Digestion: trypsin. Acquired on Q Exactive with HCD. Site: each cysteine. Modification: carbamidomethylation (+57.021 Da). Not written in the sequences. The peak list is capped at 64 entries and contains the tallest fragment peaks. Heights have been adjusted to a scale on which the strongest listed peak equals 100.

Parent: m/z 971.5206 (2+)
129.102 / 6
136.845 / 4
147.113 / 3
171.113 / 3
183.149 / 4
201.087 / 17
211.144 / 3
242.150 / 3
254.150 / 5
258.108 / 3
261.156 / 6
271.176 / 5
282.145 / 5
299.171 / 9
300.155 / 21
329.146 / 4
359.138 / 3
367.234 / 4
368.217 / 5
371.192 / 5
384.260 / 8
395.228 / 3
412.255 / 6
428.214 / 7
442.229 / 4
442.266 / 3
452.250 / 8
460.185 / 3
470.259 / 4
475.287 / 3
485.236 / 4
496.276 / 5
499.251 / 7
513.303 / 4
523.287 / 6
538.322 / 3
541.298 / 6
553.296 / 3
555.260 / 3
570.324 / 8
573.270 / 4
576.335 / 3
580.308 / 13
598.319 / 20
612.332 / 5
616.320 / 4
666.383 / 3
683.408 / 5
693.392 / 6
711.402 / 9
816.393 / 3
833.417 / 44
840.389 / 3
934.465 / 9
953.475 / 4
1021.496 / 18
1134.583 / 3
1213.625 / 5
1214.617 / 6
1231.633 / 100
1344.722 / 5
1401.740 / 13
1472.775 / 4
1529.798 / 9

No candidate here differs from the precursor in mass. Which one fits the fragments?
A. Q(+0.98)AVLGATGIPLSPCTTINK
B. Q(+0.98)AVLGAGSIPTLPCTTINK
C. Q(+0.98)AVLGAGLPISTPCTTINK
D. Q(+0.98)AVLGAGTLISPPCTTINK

The answer is C.

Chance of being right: 99%
Annotation: 129.102 (y_1-H2O) | 147.113 (y_1) | 171.113 (internal AV) | 183.149 (internal LP-CO) | 201.087 (b_2) | 211.144 (internal LP) | 242.150 (internal LGA) | 261.156 (y_2) | 282.145 (b_3-H2O) | 299.171 (internal LGAG) | 300.155 (b_3) | 359.138 (internal TPC) | 395.228 (b_4-H2O) | 442.266 (a_5) | 452.250 (b_5-H2O) | 460.185 (internal TPCT) | 470.259 (b_5) | 475.287 (y_4) | 496.276 (internal PISTP) | 513.303 (a_6) | 523.287 (b_6-H2O) | 541.298 (b_6) | 570.324 (a_7) | 573.270 (internal PCTTI) | 576.335 (y_5) | 580.308 (b_7-H2O) | 598.319 (b_7) | 616.320 (y_11^2+) | 683.408 (a_8) | 693.392 (b_8-H2O) | 711.402 (b_8) | 816.393 (y_7-NH3) | 833.417 (y_7) | 934.465 (y_8) | 1021.496 (y_9) | 1134.583 (y_10) | 1213.625 (y_11-H2O) | 1214.617 (y_11-NH3) | 1231.633 (y_11) | 1344.722 (y_12) | 1401.740 (y_13) | 1472.775 (y_14) | 1529.798 (y_15)